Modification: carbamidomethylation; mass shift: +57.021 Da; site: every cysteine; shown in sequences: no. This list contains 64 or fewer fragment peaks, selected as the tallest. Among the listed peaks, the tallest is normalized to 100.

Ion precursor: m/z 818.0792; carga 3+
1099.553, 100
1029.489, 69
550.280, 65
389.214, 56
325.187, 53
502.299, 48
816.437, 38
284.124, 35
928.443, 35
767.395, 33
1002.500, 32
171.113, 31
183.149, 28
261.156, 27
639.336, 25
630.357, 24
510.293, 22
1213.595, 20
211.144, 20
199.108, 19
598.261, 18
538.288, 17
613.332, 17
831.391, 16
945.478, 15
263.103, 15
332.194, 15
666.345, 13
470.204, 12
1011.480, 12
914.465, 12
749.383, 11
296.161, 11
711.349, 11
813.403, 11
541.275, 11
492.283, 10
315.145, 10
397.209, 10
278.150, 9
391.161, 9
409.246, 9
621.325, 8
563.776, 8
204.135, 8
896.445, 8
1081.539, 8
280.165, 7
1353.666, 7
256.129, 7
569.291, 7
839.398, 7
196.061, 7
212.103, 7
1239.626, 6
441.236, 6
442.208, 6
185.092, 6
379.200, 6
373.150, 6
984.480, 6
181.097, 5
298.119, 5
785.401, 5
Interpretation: TPPTLEQFDPLNPGEWQLGAGGK
Est. probability: 0.99
Lower-ranked matches: n/a
Elemental formula: C111H166N28O35
Calculated monoisotopic mass: 2451.2070 Da
Bonds covered: 19 of 22
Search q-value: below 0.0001
Protein: KASH (Klarsicht/ANC-1/Syne Homology) Domain Protein (kdp-1, Q95PZ1)
Position in protein: 31-53
Measured neutral mass: 2451.216 Da
Fragment ions:
m/z 1099.553: y11
m/z 1029.489: b9
m/z 550.280: y11^2+
m/z 389.214: y5
m/z 325.187: internal-PLN
m/z 502.299: y6
m/z 816.437: y8
m/z 284.124: internal-PGE
m/z 767.395: b7
m/z 1002.500: y10
m/z 171.113: a2
m/z 183.149: internal-PL-28
m/z 261.156: y3
m/z 639.336: b6
m/z 630.357: y7
m/z 510.293: b5
m/z 1213.595: y12
m/z 211.144: internal-PL
m/z 199.108: b2
m/z 598.261: internal-PGEWQ
m/z 538.288: internal-PPTLE
m/z 613.332: y7-17
m/z 945.478: y9
m/z 263.103: internal-FD
m/z 332.194: y4
m/z 666.345: internal-PPTLEQ
m/z 470.204: internal-PGEW
m/z 1011.480: b9-18
m/z 914.465: b8
m/z 749.383: b7-18
m/z 296.161: b3
m/z 711.349: internal-PGEWQL
m/z 541.275: y11-18^2+
m/z 492.283: b5-18
m/z 315.145: internal-WQ
m/z 397.209: b4
m/z 278.150: b3-18
m/z 391.161: internal-QFD
m/z 409.246: internal-PPTL
m/z 621.325: b6-18
m/z 204.135: y2
m/z 896.445: b8-18
m/z 1081.539: y11-18
m/z 1353.666: b12
m/z 569.291: internal-PTLEQ
m/z 212.103: internal-NP
m/z 1239.626: b11
m/z 441.236: internal-PTLE
m/z 379.200: b4-18
m/z 373.150: internal-GEW
m/z 181.097: b2-18

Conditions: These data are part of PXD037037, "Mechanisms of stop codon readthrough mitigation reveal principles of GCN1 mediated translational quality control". The study covers Caenorhabditis elegans and Homo sapiens. Digest: trypsin. Fragmentation was carried out by HCD, with Q Exactive HF as the instrument.